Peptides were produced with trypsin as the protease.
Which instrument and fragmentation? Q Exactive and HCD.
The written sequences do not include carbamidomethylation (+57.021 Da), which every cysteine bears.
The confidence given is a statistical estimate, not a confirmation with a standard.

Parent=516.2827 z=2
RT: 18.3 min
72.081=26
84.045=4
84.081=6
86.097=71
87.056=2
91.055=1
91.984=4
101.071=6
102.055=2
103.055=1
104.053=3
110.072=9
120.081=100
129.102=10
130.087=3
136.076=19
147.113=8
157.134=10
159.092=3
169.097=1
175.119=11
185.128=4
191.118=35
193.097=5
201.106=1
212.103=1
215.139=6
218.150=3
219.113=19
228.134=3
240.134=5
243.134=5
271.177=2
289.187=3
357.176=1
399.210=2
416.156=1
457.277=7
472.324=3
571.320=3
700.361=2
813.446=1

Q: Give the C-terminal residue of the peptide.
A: Residue: lysine (K).

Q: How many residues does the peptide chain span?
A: 10 residues.

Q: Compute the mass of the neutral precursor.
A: From (m/z − 1.00728) × 2 we get 1030.551 Da.

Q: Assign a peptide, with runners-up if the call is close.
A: FALENPAAAK, 99%

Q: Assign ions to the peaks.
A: y1 = 147.113 | y2 = 218.150 | y3 = 289.187 | y5 = 457.277 | y6 = 571.320 | y7 = 700.361 | y8 = 813.446 | b2 = 219.113 | y1-18 = 129.102 | y1-17 = 130.087 | y3-18 = 271.177 | a2 = 191.118 | internal AL-28 = 157.134 | internal PA = 169.097 | internal AL = 185.128 | internal NP = 212.103 | internal LE-28 = 215.139 | internal PAA = 240.134 | internal LE = 243.134 | internal LEN = 357.176 | immonium E-18 = 84.045 | immonium K-17 = 84.081 | immonium L/I = 86.097 | immonium N = 87.056 | immonium E = 102.055 | immonium F = 120.081

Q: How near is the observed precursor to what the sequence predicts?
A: Referenced to the computed m/z of 516.2796, the error is +5.9 ppm.